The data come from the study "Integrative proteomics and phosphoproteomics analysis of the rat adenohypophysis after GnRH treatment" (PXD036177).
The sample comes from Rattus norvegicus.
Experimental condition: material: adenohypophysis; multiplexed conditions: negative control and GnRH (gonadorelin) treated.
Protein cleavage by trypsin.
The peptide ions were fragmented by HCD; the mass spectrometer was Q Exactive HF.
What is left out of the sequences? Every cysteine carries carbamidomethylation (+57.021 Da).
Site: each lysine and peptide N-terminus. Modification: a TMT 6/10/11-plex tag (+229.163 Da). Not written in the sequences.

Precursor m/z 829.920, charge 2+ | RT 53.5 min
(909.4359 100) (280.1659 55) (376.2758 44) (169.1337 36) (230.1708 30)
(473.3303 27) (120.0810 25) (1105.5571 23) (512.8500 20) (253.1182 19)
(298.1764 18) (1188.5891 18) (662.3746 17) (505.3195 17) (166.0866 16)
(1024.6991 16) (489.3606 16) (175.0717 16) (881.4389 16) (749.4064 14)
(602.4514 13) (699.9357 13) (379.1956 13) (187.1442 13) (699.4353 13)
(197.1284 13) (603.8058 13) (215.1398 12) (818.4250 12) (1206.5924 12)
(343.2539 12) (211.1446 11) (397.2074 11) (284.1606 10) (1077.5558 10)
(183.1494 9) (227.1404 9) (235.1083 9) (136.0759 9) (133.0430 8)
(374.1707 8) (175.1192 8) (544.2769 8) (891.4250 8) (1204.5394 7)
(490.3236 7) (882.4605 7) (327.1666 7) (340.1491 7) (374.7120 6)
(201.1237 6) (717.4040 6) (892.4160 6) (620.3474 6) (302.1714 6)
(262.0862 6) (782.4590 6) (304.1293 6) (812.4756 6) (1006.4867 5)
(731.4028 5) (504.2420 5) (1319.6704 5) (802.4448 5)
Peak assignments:
m/z 166.0866: y1
m/z 253.1182: y2
m/z 340.1491: y3
m/z 343.2539: b1
m/z 490.3236: b2
m/z 662.3746: b4
m/z 749.4064: b5
m/z 909.4359: b6
m/z 1006.4867: b7
m/z 1105.5571: b8
m/z 1206.5924: b9
m/z 235.1083: y2-H2O
m/z 892.4160: y8-H2O
m/z 891.4250: b6-H2O
m/z 1188.5891: b9-H2O
m/z 881.4389: a6
m/z 1077.5558: a8
m/z 280.1659: internal PVT-H2O
m/z 284.1606: internal TLS-H2O
m/z 298.1764: internal PVT
m/z 302.1714: internal TLS
m/z 120.0810: immonium F
m/z 133.0430: immonium C(cam)
m/z 230.1708: whole tag
Rank 1: LFGDSCPVTLSSF
Probability: 99%
Chemical formula: C72[13C]4H116N15[15N]O23S | Calculated monoisotopic mass: 1657.8224 Da | Intensity explained: 49% | Bonds covered: 11 of 12 | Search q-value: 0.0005 | Taxon: Rattus norvegicus | Observed mass: 1657.825 Da | Cleavage: one end was not made by the enzyme | Stretches of unproven order: G3-D4